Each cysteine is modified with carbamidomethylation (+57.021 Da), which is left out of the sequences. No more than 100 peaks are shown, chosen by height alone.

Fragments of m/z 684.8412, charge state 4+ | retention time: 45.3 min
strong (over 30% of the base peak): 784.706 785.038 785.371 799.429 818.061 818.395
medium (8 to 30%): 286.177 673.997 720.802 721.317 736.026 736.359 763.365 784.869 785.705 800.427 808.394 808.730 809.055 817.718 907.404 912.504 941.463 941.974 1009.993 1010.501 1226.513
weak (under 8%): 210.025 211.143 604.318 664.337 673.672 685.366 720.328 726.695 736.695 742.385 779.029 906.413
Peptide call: LREELTGIQEGTRPDADHWM[Oxidation]VPLG 0.90
Calculated mass: 2735.3337 Da
Precursor error: +0.7 ppm
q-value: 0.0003
Species: Amycolatopsis mediterranei
Precursor neutral mass: 2735.336 Da
Ion assignments:
PL internal: 211.143
y3: 286.177
b12^2: 664.337
b18^3: 673.672
b13^2: 742.385
b20^3: 784.706
b20^3 M+1: 785.038
b20^3 M+2: 785.371
b20^3 M+3: 785.705
b7: 799.429
b7 M+1: 800.427
b21^3: 817.718
b8: 912.504
b17^2: 941.463
b18^2: 1009.993
b18^2 M+1: 1010.501

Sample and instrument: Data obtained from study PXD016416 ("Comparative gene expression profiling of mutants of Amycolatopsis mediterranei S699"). Source organism: Amycolatopsis mediterranei S699. Experimental condition: material: cells. The protein sample was treated with trypsin for digestion. Note that the instrument was Q Exactive.